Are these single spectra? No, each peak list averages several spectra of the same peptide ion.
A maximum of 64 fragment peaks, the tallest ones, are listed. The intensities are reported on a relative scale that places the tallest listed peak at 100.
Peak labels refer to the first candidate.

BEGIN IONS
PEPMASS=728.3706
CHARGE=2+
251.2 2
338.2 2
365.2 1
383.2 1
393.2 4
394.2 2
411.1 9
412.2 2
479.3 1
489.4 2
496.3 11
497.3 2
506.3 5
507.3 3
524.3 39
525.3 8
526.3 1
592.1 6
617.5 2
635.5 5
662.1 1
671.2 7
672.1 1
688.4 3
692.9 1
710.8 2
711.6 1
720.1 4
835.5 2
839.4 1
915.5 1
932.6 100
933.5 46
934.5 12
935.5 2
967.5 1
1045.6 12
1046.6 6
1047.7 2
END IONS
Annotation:
489.4	y4+
617.5	y5+
688.4	y6+
932.6	y8+
1045.6	y9+
592.1	y10++
635.5	y11++
411.1	b4+
524.3	b5+
967.5	b9+
393.2	b4-H2O+
506.3	b5-H2O+
496.3	a5+
412.2	b4+ isotope
525.3	b5+ isotope
933.5	y8+ isotope
1046.6	y9+ isotope
Putative IDs: {"DASHLPFAQNISR": "very high"}
Elemental formula: C63H98N20O20 | Monoisotopic mass: 1454.7266 Da | Backbone bonds with an ion: 7 of 12 | Source protein: D-tagatose-1,6-bisphosphate aldolase subunit GatY (gatY, P0C8J6) | Species: Escherichia coli

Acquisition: The sample is from Escherichia coli. The peptide ions were fragmented by CID. Fragment masses are of low resolution, good to about 0.5 m/z.